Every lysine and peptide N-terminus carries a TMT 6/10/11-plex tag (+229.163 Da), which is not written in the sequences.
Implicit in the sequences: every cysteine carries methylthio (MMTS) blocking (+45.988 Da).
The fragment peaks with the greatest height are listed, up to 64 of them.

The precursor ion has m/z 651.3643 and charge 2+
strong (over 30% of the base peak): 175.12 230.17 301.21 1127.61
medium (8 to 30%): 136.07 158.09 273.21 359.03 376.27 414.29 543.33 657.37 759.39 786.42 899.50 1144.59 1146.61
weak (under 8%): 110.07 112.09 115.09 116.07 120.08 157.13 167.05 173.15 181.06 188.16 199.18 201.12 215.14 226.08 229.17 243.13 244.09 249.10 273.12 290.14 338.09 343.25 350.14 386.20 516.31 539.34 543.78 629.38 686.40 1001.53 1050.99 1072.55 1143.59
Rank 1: AIENELLDR (99%)
Theoretical neutral mass: 1300.7190 Da; Explained intensity: 69%; Cleavages seen: 8 of 8; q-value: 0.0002; Source protein: Glutathione synthetase (Gss, P46413); Location: 222-230; Measured neutral mass: 1300.714 Da
Explained peaks:
175.12,y1+
290.14,y2+
516.31,y4+
759.39,y6+
1001.53,y8+
301.21,b1+
414.29,b2+
543.33,b3+
657.37,b4+
786.42,b5+
899.50,b6+
1127.61,b8+
158.09,y1-NH3+
273.12,y2-NH3+
386.20,y3-NH3+
273.21,a1+
629.38,a4+
215.14,internal IE-CO
226.08,internal EN-H2O
243.13,internal IE
244.09,internal EN
112.09,imm R-NH3
230.17,cleaved tag

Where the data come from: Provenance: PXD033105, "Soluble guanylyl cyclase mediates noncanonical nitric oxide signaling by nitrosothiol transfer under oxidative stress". Species listed for the study: Mus musculus and Rattus norvegicus. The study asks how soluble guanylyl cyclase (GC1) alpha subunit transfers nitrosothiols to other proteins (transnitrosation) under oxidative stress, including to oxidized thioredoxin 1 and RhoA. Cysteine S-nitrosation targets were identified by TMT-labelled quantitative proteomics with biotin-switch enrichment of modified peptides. Protease used: trypsin. Instrument = Q Exactive HF.